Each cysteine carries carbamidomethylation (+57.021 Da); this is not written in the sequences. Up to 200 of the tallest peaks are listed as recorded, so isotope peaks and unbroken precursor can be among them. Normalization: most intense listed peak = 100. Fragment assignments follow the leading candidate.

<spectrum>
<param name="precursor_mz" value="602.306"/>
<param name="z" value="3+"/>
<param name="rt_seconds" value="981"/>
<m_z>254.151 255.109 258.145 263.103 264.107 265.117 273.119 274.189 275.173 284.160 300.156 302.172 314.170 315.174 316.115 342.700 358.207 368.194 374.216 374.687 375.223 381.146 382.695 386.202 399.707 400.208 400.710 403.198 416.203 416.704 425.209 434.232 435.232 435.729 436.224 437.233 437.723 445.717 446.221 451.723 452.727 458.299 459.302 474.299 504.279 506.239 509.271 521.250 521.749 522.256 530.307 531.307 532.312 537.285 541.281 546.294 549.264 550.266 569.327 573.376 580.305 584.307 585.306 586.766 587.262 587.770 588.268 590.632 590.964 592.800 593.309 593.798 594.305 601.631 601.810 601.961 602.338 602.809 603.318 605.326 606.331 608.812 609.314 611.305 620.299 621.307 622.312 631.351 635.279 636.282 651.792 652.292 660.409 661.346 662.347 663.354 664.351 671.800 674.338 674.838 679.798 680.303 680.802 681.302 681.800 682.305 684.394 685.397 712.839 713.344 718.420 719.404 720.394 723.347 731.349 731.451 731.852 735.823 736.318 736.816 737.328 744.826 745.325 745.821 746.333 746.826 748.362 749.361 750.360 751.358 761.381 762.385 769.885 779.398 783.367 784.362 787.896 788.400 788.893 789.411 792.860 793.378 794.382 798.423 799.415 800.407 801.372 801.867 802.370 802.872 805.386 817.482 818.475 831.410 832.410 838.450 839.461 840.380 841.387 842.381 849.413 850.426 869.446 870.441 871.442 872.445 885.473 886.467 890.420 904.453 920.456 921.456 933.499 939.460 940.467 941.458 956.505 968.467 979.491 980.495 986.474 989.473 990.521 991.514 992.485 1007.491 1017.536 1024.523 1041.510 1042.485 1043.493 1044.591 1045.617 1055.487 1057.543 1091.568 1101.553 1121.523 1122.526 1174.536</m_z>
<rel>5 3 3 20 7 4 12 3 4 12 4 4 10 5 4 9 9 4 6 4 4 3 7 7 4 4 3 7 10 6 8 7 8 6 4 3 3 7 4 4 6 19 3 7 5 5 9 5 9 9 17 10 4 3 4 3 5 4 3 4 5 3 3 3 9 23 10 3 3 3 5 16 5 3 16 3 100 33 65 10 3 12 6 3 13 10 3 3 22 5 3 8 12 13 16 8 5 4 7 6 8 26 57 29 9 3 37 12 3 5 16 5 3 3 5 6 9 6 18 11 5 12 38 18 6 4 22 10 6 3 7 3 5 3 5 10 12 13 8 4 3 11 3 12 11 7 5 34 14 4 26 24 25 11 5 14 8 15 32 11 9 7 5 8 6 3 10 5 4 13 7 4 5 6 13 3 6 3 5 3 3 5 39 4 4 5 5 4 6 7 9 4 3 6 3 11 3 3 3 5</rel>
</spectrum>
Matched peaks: y4 at 458.299; y6 at 684.394; y6++ at 342.700; y8 at 885.473; y9 at 956.505; y10 at 1057.543; b4 at 506.239; b5 at 635.279; b6 at 748.362; b6++ at 374.687; b7 at 849.413; b7++ at 425.209; b8 at 920.456; b9 at 1007.491; b10 at 1121.523; y5-H2O at 569.327; y8-H2O++ at 434.232; b7-H2O at 831.410; b7-H2O++ at 416.203; b8-H2O++ at 451.723; b9-H2O at 989.473; a9 at 979.491; b7-H2O++ isotope at 416.704; y4 isotope at 459.302; b5 isotope at 636.282; y6 isotope at 685.397; b6 isotope at 749.361; b6 2nd isotope at 750.360; b6 3rd isotope at 751.358; b7-H2O isotope at 832.410; b8 isotope at 921.456; a9 isotope at 980.495; b10 isotope at 1122.526
Candidates:
- REGYELTASNPEPITK (99%)
Modifications: none | Monoisotopic mass: 1803.9003 Da | Explained intensity: 15% | Bond coverage: 8 of 15 | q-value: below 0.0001 | Residues the ladder does not order: R1-Y4, P11-E12, P13-K16
Probably mixed in: FDVGYADASTR (2+), giving b2 at 263.103; y5 at 549.264; y6 at 620.299; y7 at 783.367; y8 at 840.380; y9 at 939.460

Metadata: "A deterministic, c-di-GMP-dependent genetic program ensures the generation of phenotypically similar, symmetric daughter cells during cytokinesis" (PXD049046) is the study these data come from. The biological source of the sample is Myxococcus xanthus. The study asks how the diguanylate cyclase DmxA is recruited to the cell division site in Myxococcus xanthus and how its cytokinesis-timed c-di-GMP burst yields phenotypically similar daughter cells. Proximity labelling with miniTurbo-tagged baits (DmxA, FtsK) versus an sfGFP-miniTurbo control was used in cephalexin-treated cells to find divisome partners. Cells with biotin 100 µM and cephalexin 35 µg/ml for 4 h; RIPA lysis, streptavidin bead enrichment, on-bead trypsin digest, C18 desalting; nanoLC C18 40 min gradient, Orbitrap Exploris 480, data-dependent acquisition. The sample: material: cells; treatment: biotin 100 µM and cephalexin 35 µg/ml; time: 4 h; medium: 1% CTT liquid medium; extract: streptavidin enrichment of biotinylated proteins, on-bead tryptic digest. Protein digestion was performed with trypsin. Spectra from Orbitrap Exploris 480, fragmentation method HCD.